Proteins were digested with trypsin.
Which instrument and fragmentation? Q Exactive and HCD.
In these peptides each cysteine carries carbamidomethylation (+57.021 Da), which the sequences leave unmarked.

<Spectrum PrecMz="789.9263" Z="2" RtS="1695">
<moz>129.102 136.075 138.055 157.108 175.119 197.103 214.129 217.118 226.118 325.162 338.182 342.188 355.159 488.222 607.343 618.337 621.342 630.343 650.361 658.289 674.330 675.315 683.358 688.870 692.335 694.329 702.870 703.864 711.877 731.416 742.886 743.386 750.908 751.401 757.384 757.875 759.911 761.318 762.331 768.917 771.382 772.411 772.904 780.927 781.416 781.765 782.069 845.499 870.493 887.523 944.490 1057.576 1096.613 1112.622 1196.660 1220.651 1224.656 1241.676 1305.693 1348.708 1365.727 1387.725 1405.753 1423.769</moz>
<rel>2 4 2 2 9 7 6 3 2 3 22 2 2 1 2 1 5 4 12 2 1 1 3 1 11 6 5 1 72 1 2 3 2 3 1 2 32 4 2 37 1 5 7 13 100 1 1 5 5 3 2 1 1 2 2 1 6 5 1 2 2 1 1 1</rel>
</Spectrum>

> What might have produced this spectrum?
GRQYLLRPQEYR, confident, 99%

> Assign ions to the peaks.
136.075 is Imm-Y; 157.108 is y(1)-H2O; 175.119 is y(1); 197.103 is b(2)-NH3; 214.129 is b(2); 226.118 is int. PQ; 325.162 is b(3)-NH3; 338.182 is y(2); 342.188 is b(3); 355.159 is int. PQE; 488.222 is b(4)-NH3; 618.337 is b(5); 621.342 is b(10)(2+); 674.330 is y(5)-H2O; 675.315 is y(5)-NH3; 683.358 is y(10)(2+); 692.335 is y(5); 702.870 is b(11)(2+); 731.416 is b(6); 780.927 is precursor-H2O(2+); 781.416 is precursor-NH3(2+); 870.493 is b(7)-NH3; 887.523 is b(7); 944.490 is y(7)-NH3; 1057.576 is y(8)-NH3; 1112.622 is b(9); 1220.651 is y(9)-NH3; 1224.656 is b(10)-NH3; 1241.676 is b(10); 1348.708 is y(10)-NH3; 1365.727 is y(10); 1387.725 is b(11)-NH3

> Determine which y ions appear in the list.
y1, y2, y5 and y10.

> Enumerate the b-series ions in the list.
b2, b3, b5, b6, b7, b9, b10 and b11.

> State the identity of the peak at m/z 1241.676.
Peak at m/z 1241.676, assigned b(10): the first 10 residues (GRQYLLRPQE), charge 1+.